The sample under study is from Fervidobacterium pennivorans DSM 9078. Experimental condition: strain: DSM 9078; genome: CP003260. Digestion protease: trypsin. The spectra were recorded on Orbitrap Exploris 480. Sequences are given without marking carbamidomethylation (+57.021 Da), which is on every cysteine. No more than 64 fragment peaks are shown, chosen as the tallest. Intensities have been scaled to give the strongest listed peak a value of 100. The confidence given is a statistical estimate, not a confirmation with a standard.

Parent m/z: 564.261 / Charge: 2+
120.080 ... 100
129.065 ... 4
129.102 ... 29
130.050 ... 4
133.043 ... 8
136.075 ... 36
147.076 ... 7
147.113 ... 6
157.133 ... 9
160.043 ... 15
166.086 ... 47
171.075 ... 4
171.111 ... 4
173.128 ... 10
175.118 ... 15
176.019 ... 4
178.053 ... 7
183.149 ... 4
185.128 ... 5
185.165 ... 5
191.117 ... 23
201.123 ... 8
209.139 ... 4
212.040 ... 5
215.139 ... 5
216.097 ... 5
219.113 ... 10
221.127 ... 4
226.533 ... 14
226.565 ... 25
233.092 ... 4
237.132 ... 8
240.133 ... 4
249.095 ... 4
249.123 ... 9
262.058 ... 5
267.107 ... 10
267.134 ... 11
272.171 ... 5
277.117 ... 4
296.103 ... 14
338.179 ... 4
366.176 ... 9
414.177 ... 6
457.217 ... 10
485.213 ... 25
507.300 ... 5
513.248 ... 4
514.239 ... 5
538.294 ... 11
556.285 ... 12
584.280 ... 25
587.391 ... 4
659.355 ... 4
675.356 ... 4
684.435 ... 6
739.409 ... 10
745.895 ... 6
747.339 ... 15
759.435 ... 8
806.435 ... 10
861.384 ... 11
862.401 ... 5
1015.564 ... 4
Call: AFEHVYNTF
Estimated confidence: 99%
Modified residues: none | Formula: C54H70N12O15 | Monoisotopic mass: 1126.5084 Da | Matched intensity: 54% | Backbone bonds with an ion: 6 of 8 | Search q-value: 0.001 | Protein match: Haloacid dehalogenase superfamily protein, subfamily IA, variant 3 with third motif having DD or ED (Ferpe_0734, H9UBG1) | Position in protein: 117-125 | Neutral mass: 1126.507 Da | Termini: one end was not made by the enzyme | Order not shown by the fragments: A1-F2, E3-H4
Identified fragments:
ion	m/z
y1	166.086
y2	267.134
b2	219.113
b4	485.213
b5	584.280
b6	747.339
b7	861.384
y2-H2O	249.123
a2	191.117
a4	457.217
a5	556.285
internal HV-CO	209.139
internal NT	216.097
internal HV	237.132
internal EH	267.107
internal FE	277.117
internal EHV	366.176
internal FEH	414.177
internal HVYN	514.239
immonium F	120.080
immonium Y	136.075